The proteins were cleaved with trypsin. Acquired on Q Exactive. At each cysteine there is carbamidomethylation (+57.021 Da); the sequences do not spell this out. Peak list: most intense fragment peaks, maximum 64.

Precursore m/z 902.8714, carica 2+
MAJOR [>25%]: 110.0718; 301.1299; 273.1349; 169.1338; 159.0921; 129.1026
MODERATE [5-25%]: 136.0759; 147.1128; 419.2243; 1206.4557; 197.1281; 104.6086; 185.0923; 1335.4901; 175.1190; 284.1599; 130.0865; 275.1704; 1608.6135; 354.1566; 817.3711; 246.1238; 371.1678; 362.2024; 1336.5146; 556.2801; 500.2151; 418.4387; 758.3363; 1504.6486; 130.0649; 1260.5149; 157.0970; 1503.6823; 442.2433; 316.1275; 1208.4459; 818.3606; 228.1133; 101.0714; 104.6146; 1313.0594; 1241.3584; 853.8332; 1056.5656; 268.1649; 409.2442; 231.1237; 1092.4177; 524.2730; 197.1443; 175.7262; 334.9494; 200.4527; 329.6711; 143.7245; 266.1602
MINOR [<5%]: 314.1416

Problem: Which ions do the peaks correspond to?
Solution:
- y1 +K, 147.1128
- y3 +GA, 275.1704
- y4 +S, 362.2024
- y5 +G, 419.2243
- y6 +H, 556.2801
- y10, 1092.4177
- y11 +N, 1206.4557
- y14 +SWE, 1608.6135
- b2 +VP, 197.1281
- b3 +S, 284.1599
- y1-18, 129.1026
- y1-17, 130.0865
- a2, 169.1338
- internal PS-28, 157.0970
- internal PS, 185.0923
- internal WE, 316.1275
- internal PSW, 371.1678
- internal PSWE, 500.2151
- immonium H, 110.0718
- immonium W, 159.0921

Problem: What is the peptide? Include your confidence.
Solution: VPSWENCDTCHGSGAK [very strong]